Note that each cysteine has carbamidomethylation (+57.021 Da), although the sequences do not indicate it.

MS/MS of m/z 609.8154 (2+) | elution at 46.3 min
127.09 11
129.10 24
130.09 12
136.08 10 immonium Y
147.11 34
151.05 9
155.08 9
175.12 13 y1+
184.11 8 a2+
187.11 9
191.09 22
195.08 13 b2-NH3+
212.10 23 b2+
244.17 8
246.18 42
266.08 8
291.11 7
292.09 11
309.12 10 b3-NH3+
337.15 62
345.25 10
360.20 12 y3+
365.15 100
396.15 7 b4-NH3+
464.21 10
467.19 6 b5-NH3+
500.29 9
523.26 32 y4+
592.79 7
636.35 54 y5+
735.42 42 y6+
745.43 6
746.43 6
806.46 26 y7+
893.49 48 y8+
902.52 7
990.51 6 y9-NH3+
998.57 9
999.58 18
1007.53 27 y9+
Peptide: NPNSAVLYANR, high
Modifications: none
Precursor error: +0.8 ppm
Matched intensity: 43%
Cleavages seen: 8 of 10
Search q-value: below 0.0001
Protein match: protein-serine/threonine phosphatase (101745024, A0A8R2CAB1)
Location: 49-59
Taxon: Bombyx mori
Neutral mass: 1217.616 Da

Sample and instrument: The sample was prepared from Bombyx mori. Sample details: material: whole animal; time: pupa, day 3 post-pupation; stage: pupa. Protease: trypsin. Precursors were fragmented using HCD; instrument: Orbitrap Exploris 480.